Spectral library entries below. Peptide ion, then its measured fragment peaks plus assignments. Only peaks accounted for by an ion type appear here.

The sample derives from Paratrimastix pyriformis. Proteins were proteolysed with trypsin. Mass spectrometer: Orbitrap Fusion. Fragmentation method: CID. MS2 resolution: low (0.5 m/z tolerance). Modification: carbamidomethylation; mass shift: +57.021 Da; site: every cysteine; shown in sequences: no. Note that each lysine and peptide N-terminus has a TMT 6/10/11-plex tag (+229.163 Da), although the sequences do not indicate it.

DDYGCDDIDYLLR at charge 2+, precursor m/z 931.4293
345.08 20 b1+
460.28 53 b2+
564.32 100 y4+
565.38 13 y4+ M+1
680.36 10 b4+
792.43 56 y6+
907.41 64 y7+
922.65 40 prec-H2O++
955.34 44 b6+
1070.41 71 b7+
1183.56 12 b8+
1298.54 83 b9+
1402.63 58 y11+
1461.62 12 b10+
1574.74 11 b11+
1687.70 24 b12+
P(correct): 0.99

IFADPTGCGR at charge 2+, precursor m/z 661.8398
315.31 3 a1+
343.31 6 b1+
490.29 5 b2+
561.34 6 b3+
647.28 100 y6+
653.09 9 prec-H2O++
676.42 96 b4+
762.42 3 y7+
763.39 2 y7+ M+1
833.42 3 y8+
834.54 1 y8+ M+1
874.59 2 b6+
980.47 9 y9+
P(correct): 0.99

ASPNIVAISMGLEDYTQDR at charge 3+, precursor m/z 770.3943
290.32 28 y2+
418.22 25 y3+
519.10 62 y4+
520.19 24 y4+ M+1
532.88 92 b9-H2O++
541.91 37 b9++
635.71 100 b11++
682.34 29 y5+
692.57 83 b12++
756.93 28 b13++
797.11 65 y6+
798.30 28 y6+ M+1
811.40 33 b6+
926.26 45 y7+
946.70 70 b16++
995.67 62 b8+
1022.36 22 y8-NH3+
1096.53 51 y9+
1097.44 38 y9+ M+1
P(correct): 0.99